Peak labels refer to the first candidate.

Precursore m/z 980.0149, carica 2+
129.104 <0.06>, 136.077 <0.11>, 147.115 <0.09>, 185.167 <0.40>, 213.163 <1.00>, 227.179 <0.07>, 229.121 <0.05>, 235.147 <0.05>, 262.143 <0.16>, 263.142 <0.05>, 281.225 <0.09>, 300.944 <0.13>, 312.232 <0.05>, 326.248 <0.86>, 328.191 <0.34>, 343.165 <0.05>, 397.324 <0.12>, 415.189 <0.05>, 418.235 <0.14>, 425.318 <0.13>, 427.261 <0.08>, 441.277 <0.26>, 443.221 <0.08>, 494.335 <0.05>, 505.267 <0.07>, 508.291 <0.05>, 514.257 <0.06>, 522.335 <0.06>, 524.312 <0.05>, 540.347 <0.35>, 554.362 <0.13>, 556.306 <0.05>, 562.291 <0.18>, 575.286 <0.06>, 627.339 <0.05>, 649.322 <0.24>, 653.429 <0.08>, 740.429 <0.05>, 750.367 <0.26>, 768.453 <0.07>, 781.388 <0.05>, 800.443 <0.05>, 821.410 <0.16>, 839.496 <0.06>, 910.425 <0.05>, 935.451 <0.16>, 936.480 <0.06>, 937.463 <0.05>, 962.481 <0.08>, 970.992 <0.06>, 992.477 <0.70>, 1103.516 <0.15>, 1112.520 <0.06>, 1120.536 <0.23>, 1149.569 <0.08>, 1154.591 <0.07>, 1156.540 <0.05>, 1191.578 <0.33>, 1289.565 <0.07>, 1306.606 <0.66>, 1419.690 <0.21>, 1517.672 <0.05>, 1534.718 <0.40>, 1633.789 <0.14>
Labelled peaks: 213.163: b2 | 326.248: b3 | 992.477: y11 | 1306.606: y14 | 185.167: a2 | 1534.718: y16 | 540.347: b5 | 328.191: internal-LVD | 1191.578: y13 | 750.367: y8 | 441.277: internal-LLVD | 649.322: y7 | 1120.536: y12 | 1419.690: y15 | 562.291: y6 | 262.143: y2 | 935.451: y10 | 821.410: y9 | 1103.516: y12-NH3 | 418.235: y4 | 1633.789: y17 | 425.318: b4 | 397.324: a4 | 147.115: y1 | 653.429: b6 | 443.221: internal-VDID | 505.267: y5 | 227.179: internal-LL | 768.453: b7 | 839.496: b8 | 129.104: y1-H2O | 522.335: b5-H2O | 229.121: internal-DI | 415.189: internal-DIDA
Match: VLLVDIDAQGNATSGSGVDK, probability 0.99
Modifications: none
Matched intensity: 81%
Bond coverage: 17 of 19
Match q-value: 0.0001
Precursor neutral mass: 1958.015 Da
Order not shown by the fragments: V1-L2, G17-V18

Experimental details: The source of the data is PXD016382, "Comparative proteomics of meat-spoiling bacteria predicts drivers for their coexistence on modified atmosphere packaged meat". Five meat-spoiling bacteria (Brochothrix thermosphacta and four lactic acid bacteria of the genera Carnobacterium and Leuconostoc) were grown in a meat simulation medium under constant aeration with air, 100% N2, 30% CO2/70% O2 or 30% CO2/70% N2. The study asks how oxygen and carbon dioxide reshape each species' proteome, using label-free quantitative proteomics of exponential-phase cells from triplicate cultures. Recorded for this sample: material: bacterial cells; medium: meat simulation medium; time: exponential growth phase. Enzymatic digestion was performed using trypsin. Fragment spectra were generated by HCD and measured on Q Exactive HF-X.